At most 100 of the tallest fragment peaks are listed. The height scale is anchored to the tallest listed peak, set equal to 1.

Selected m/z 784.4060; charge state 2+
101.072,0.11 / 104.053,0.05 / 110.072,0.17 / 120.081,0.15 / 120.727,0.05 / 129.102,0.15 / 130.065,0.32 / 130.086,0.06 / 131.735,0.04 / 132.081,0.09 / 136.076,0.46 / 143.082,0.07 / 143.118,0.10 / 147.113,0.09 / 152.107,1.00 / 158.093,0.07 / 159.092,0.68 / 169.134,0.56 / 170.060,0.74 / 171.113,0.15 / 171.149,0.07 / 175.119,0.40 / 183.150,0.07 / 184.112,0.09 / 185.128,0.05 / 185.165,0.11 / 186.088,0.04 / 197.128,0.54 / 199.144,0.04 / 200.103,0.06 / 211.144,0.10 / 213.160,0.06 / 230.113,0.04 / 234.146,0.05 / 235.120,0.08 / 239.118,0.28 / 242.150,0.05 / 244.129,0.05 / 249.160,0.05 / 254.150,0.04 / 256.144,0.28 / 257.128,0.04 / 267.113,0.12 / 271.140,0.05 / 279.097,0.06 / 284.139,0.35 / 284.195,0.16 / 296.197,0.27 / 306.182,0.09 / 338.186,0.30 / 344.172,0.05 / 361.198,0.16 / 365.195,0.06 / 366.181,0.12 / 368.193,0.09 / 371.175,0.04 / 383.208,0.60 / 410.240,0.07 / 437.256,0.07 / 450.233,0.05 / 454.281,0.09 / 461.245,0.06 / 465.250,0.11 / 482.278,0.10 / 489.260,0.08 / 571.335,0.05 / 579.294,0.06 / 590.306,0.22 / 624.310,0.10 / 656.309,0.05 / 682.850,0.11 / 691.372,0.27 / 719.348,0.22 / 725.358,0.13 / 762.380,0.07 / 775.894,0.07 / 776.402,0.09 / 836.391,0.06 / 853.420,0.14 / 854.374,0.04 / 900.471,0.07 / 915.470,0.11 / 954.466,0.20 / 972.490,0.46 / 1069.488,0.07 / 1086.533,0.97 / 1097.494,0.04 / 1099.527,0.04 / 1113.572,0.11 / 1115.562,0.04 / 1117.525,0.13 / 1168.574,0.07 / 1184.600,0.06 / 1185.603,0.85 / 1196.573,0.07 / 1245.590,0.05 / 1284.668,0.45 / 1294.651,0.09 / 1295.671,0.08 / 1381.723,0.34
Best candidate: WPVVNGK(+68.03)ETQWR
Confidence in the match: 99%
Elemental formula: C73H106N20O19
Calculated monoisotopic mass: 1566.7943 Da
Precursor error: +2.0 ppm
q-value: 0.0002
Protein: Periplasmic nitrate reductase (napA, Q8XE47)
Protein's organism: Escherichia coli
Stretches of unproven order: none
Peak annotations: 1086.533: y8+, 1185.603: y9+, 159.092: W immonium, 383.208: b3+, 169.134: internal-PV-CO, 197.128: internal-PV, 972.490: y7+, 1284.668: y10+, 175.119: y1+, 284.139: b2+, 1381.723: y11+, 256.144: a2+, 296.197: internal-PVV, 691.372: y11++, 719.348: y5+, 590.306: y4+, 361.198: y2+, 915.470: y6+, 682.850: y11-NH3++, 101.072: Q immonium, 482.278: b4+, 454.281: a4+, 368.193: internal-NGK(+68.03), 776.402: precursor-NH3++ M+1, 489.260: y3+, 410.240: internal-PVVN, 1168.574: y9-NH3+, 171.149: internal-VV-CO, 158.093: y1-NH3+, 775.894: precursor-NH3++, 365.195: b3-H2O+, 579.294: b5-NH3+, 271.140: internal-VNG, 344.172: y2-NH3+, 199.144: internal-VV, 230.113: internal-TQ, 254.150: internal-GK(+68.03)
Probably mixed in: YDANNIYLAAQYTQTYNATR, charge 3, m/z 785.37; its peaks: 279.097: b2+, 461.245: y4+, 624.310: y5+, 725.358: y6+, 853.420: y7+, 854.374: b7+, 954.466: y8+, 1117.525: y9+, 1245.590: y10+

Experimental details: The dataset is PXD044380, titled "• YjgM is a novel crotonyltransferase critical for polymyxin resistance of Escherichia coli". Sample source (organism): Escherichia coli. Sample details: material: whole-cell protein; genotype: wild type; extract: crotonyl-lysine peptide enrichment. Protein digestion was performed with trypsin. Which instrument and fragmentation? Q Exactive and HCD.